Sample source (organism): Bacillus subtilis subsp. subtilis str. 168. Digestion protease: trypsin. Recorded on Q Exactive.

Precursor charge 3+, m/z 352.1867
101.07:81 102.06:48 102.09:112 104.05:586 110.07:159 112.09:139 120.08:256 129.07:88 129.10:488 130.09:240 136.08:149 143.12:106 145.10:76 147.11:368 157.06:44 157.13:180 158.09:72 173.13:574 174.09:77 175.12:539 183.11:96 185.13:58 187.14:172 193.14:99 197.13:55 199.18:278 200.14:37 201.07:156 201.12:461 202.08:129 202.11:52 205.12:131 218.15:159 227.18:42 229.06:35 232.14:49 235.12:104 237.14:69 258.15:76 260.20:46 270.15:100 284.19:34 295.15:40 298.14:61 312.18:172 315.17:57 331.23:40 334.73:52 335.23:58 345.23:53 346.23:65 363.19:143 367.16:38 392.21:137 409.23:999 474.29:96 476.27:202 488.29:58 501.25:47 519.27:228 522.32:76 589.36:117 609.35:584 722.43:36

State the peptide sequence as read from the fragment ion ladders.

For the precursor at m/z 352.1867 in charge state 3+, the neutral mass is 1053.538 Da.

y ladder, starting at 19.018 for water plus a proton, read from the C-terminus:
y1 175.12: +156.10 = R
y2 312.18: +137.06 = H
y3 409.23: +97.05 = P
y4 522.32: +113.09 = L/I
y5 609.35: +87.03 = S
y6 722.43: +113.08 = L/I
Whole peptide (MH+) minus the last y ion: 332.12 = residues not identified by this step

Reading, N- to C-terminus: <332.12>LSLPHR (unresolved stretches are given as masses). L is written for L/I.

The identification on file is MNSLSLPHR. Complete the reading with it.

332.12: MNS, 332.115 by calculation
The peptide's calculated mass is 1053.539 Da.

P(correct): 99%
Explained peaks:
  175.12 y1
  312.18 y2
  409.23 y3
  205.12 y3^2+
  522.32 y4
  609.35 y5
  722.43 y6
  158.09 y1-NH3
  295.15 y2-NH3
  392.21 y3-NH3
  229.06 b2-NH3
  315.17 internal NSL
  104.05 M immonium
  110.07 H immonium
  112.09 R-NH3 immonium